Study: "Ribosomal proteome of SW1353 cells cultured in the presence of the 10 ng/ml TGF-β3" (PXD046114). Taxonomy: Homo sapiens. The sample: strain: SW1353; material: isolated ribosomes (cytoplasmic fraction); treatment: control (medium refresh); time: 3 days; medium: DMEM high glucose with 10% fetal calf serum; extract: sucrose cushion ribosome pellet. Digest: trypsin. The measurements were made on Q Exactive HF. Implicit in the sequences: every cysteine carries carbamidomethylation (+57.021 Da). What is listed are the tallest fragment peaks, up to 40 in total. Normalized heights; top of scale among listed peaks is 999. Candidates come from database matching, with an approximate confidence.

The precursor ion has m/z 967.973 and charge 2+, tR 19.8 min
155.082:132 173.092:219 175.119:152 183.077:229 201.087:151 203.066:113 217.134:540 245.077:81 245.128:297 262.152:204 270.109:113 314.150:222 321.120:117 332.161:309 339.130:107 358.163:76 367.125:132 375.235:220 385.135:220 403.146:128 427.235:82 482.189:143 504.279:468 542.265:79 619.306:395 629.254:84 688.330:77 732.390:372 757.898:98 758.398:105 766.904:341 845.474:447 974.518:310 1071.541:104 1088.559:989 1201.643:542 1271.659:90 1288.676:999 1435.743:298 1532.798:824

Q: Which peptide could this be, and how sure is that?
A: EASDPFSLNELLDELSR (confidence 99%)

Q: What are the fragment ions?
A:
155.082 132 unassigned
173.092 219 a2
175.119 152 y1
183.077 229 b2-H2O
201.087 151 b2
203.066 113 int. SD
217.134 540 int. PF-CO
245.077 81 int. DE
245.128 297 int. PF
262.152 204 y2
270.109 113 b3-H2O
314.150 222 int. PFS-H2O
321.120 117 unassigned
332.161 309 int. PFS
339.130 107 unassigned
358.163 76 int. LDE
367.125 132 unassigned
375.235 220 y3
385.135 220 b4-H2O
403.146 128 b4
427.235 82 unassigned
482.189 143 b5-H2O
504.279 468 y4
542.265 79 unassigned
619.306 395 y5
629.254 84 b6-H2O
688.330 77 int. PFSLNE
732.390 372 y6
757.898 98 y13-H2O^2
758.398 105 y13-H2O^2 iso1
766.904 341 y13^2
845.474 447 y7
974.518 310 y8
1071.541 104 y9-NH3
1088.559 989 y9
1201.643 542 y10
1271.659 90 y11-NH3
1288.676 999 y11
1435.743 298 y12
1532.798 824 y13

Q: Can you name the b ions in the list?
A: b2 and b4.

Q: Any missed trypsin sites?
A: No.